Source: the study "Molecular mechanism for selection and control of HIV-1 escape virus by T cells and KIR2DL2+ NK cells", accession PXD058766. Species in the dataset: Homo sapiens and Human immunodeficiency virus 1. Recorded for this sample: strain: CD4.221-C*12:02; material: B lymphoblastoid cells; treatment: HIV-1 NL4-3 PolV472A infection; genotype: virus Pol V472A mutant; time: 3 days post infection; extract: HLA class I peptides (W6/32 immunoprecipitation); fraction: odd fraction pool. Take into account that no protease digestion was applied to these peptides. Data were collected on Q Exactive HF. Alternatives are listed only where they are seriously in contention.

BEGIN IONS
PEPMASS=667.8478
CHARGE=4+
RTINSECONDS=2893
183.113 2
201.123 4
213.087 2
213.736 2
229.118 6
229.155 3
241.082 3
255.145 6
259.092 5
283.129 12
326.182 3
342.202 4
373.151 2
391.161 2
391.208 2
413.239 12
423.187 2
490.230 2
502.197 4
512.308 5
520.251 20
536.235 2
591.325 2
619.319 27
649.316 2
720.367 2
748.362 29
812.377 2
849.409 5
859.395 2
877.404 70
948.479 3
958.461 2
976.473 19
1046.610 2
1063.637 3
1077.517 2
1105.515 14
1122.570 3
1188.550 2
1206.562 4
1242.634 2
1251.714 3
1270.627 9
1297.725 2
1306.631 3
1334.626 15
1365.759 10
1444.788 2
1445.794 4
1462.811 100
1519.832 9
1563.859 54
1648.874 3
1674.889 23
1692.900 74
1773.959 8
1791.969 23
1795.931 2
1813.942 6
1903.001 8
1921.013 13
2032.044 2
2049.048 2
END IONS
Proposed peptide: RSFEVEEVETPNSTPPRRVQTPL
Estimated probability: 0.99
Could also be: none in contention
Modifications: none; Elemental formula: C115H186N34O39; Source protein: Septin-9 (SEPTIN9, Q9UHD8); Protein positions: 29-51; Taxon: Homo sapiens; Measured neutral mass: 2667.362 Da
Annotated peaks:
ion	m/z
y2	229.155
y9	1063.637
y11	1251.714
y12	1365.759
y13	1462.811
y14	1563.859
y15	1692.900
y16	1791.969
y17	1921.013
b3	391.208
b4	520.251
b5	619.319
b6	748.362
b7	877.404
b8	976.473
b9	1105.515
b10	1206.562
y9-NH3	1046.610
y13-H2O	1444.788
y13-NH3	1445.794
y15-H2O	1674.889
y16-H2O	1773.959
y17-H2O	1903.001
y18-H2O	2032.044
b7-H2O	859.395
b8-H2O	958.461
b10-H2O	1188.550
a5	591.325
a6	720.367
a7	849.409
a8	948.479
a9	1077.517
int. EV-CO	201.123
int. EV	229.118
int. EE-H2O	241.082
int. EE	259.092